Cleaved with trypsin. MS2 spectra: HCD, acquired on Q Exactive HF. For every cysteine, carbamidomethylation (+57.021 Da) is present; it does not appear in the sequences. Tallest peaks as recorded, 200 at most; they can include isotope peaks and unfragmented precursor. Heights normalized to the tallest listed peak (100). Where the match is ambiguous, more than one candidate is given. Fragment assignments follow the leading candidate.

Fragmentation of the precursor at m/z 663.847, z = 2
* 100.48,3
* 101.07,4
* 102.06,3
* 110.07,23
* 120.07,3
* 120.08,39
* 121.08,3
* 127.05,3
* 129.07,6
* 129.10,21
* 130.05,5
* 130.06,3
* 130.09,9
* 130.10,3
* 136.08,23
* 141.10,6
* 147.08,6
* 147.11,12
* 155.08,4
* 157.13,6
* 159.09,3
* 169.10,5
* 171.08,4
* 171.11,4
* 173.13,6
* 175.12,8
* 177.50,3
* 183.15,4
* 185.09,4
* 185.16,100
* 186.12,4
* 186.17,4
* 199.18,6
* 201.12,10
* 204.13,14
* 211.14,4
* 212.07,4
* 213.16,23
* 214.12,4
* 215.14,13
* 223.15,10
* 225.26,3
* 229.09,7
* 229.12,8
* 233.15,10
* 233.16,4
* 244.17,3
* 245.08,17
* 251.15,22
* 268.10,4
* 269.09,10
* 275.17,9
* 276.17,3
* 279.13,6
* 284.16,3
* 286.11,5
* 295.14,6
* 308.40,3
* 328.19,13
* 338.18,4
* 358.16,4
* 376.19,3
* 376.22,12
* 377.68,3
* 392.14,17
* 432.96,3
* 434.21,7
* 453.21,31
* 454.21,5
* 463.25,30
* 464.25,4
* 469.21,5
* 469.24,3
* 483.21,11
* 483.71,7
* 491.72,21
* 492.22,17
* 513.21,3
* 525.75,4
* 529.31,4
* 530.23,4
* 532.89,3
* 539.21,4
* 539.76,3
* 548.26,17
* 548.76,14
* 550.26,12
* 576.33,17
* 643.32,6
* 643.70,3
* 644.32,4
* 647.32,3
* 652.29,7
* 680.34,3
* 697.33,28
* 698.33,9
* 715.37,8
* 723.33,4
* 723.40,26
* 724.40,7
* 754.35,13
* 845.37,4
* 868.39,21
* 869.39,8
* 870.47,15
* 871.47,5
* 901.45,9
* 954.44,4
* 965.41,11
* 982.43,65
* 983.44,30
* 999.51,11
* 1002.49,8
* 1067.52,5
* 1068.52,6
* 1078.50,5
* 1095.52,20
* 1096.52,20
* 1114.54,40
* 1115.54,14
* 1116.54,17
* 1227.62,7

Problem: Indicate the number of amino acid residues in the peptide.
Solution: Length: 12 residues.

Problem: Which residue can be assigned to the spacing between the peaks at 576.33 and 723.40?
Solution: Gap of 147.07 observed, consistent with residue mass 147.07 for phenylalanine (F).

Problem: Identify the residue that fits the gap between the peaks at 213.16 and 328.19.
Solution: gap=115.03; residue=aspartate (D); residue mass=115.03

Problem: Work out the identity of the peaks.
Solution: {"185.16": "a(2)", "1114.54": "y(10)", "120.08": "F immonium", "463.25": "y(5)", "723.40": "y(7)", "213.16": "b(2)", "129.10": "y(1)-H2O", "1096.52": "y(10)-H2O", "1116.54": "y(10) 2nd isotope", "576.33": "y(6)", "392.14": "internal DEF", "870.47": "y(8)", "1115.54": "y(10) isotope", "204.13": "y(2)", "328.19": "b(3)", "376.22": "y(4)", "147.11": "y(1)", "999.51": "y(9)", "275.17": "y(3)", "130.09": "y(1)-NH3", "1227.62": "y(11)", "724.40": "y(7) isotope", "871.47": "y(8) isotope", "186.17": "a(2) isotope", "464.25": "y(5) isotope", "186.12": "y(2)-H2O", "539.21": "internal DEFF", "358.16": "internal LDE", "102.06": "E immonium", "276.17": "y(3) isotope", "121.08": "F immonium isotope"}

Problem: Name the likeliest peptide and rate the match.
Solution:
#1 VLDEFFISTAGK [99%]

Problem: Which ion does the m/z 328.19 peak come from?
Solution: It is b(3) at m/z 328.19: the first 3 residues (VLD), charge 1+.

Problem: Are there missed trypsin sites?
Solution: Missed sites: 0.